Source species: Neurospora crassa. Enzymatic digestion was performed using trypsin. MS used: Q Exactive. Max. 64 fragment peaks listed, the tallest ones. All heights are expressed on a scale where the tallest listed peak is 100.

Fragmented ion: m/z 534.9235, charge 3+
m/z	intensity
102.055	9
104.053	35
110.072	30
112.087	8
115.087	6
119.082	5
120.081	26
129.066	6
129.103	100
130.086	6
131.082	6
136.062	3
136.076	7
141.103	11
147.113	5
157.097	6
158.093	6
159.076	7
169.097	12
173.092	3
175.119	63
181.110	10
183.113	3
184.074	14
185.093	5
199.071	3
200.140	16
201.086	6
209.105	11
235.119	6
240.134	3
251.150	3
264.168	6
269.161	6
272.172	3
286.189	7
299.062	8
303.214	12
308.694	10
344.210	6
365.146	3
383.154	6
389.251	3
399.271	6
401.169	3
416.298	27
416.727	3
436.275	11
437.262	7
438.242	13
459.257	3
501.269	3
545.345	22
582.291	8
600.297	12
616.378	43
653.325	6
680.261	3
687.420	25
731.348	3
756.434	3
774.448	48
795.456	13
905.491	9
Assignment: AKS[+79.9663]ETTMSAAELKR
Chance of being right: 0.75
Lower-ranked matches: AKSET[+79.9663]TMSAAELKR (0.15); AKSETT[+79.9663]MSAAELKR (0.05)
Too few site-determining ions to place the modification firmly.
Protein match: U4/U6 snRNA-associated-splicing factor PRP24 (NCU09048, Q7S1V1) | Protein positions: 609-622 | Measured neutral mass: 1601.749 Da
Labelled peaks under the best match:
m/z 102.055: E immonium
m/z 104.053: M immonium
m/z 112.087: R-NH3 immonium
m/z 131.082: int. SA-CO
m/z 158.093: y1-NH3
m/z 159.076: int. SA
m/z 173.092: int. AE-CO
m/z 175.119: y1
m/z 183.113: b2-NH3
m/z 184.074: b3^2
m/z 200.140: b2
m/z 201.086: int. AE
m/z 264.168: y4-H2O^2
m/z 269.161: b3-H3PO4
m/z 286.189: y2-NH3
m/z 303.214: y2
m/z 308.694: y5^2
m/z 344.210: y6^2
m/z 399.271: y3-NH3
m/z 416.298: y3
m/z 545.345: y4
m/z 600.297: b6-H3PO4
m/z 616.378: y5
m/z 653.325: y12-H3PO4^2
m/z 680.261: b6-H2O
m/z 687.420: y6
m/z 731.348: b7-H3PO4
m/z 756.434: y7-H2O
m/z 774.448: y7
m/z 905.491: y8